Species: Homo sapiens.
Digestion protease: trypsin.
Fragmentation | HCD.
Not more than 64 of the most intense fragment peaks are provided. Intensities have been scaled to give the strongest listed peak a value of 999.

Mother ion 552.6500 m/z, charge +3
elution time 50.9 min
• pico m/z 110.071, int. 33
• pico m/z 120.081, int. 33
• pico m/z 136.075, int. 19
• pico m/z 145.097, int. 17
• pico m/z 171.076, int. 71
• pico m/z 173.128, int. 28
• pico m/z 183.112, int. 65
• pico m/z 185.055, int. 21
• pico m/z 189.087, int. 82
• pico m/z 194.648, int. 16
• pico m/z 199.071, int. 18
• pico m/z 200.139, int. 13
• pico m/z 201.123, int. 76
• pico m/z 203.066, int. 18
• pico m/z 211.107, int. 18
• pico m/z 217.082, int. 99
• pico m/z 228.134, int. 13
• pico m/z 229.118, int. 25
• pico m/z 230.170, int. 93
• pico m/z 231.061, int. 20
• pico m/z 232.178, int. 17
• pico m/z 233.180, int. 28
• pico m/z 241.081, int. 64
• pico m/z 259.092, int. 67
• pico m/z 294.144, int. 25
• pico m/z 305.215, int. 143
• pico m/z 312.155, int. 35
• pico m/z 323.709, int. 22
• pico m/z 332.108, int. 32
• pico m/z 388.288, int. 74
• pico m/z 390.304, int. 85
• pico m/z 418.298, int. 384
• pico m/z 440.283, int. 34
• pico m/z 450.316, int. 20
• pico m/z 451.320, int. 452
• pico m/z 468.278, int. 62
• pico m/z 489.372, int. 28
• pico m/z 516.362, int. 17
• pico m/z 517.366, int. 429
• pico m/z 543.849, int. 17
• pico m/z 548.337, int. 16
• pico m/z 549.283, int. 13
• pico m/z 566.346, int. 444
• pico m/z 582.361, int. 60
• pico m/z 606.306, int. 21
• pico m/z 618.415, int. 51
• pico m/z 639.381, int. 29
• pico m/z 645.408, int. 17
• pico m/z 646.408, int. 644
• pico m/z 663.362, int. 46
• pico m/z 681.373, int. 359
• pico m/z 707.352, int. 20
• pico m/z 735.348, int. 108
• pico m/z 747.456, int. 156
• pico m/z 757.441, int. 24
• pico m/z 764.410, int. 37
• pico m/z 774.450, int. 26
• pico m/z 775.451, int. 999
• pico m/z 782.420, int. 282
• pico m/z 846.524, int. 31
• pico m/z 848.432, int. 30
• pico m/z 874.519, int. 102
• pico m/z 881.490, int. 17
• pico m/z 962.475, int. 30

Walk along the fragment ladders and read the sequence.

With m/z 552.6500 and charge 3+, the precursor has a neutral mass of 1654.928 Da.

y series (read from the C-terminus; start 19.018, water plus a proton):
y1 451.320: +432.302 = K(+304.21)
y2 566.346: +115.026 = D
y3 681.373: +115.027 = D
y4 782.420: +101.047 = T
y5 881.490: +99.070 = V
End of the y ladder to MH+: 774.45 = a gap (residues unknown)

Series: b; read from: N-terminus; start: a proton (1.007):
b1 418.298: +417.291 = L/I with the terminal +304.21
b2 517.366: +99.068 = V
b3 646.408: +129.042 = E
b4 775.451: +129.043 = E
b5 874.519: +99.068 = V

For the matched peptide, (tmtpro)-LVEEVTDDK(tmtpro), the calculated mass is 1654.927 Da. The steps do not tell L from I, so the letters chosen there are not shown by the ladders.

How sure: 99%
Matched peaks: {"y1": 451.320, "y2": 566.346, "y3": 681.373, "y4": 782.420, "y5": 881.490, "b1": 418.298, "b2": 517.366, "b3": 646.408, "b4": 775.451, "b5": 874.519, "y2-H2O": 548.337, "y3-H2O": 663.362, "y4-H2O": 764.410, "b4-H2O": 757.441, "a1": 390.304, "a2": 489.372, "a3": 618.415, "a4": 747.456, "a5": 846.524, "internal VT-CO": 173.128, "internal VT-H2O": 183.112, "internal TD-CO": 189.087, "internal TD-H2O": 199.071, "internal VT": 201.123, "internal DD-CO": 203.066, "internal VE-H2O": 211.107, "internal TD": 217.082, "internal VE": 229.118, "internal DD": 231.061, "internal EE-H2O": 241.081, "internal EE": 259.092, "internal TDD": 332.108, "cleaved tag": 305.215}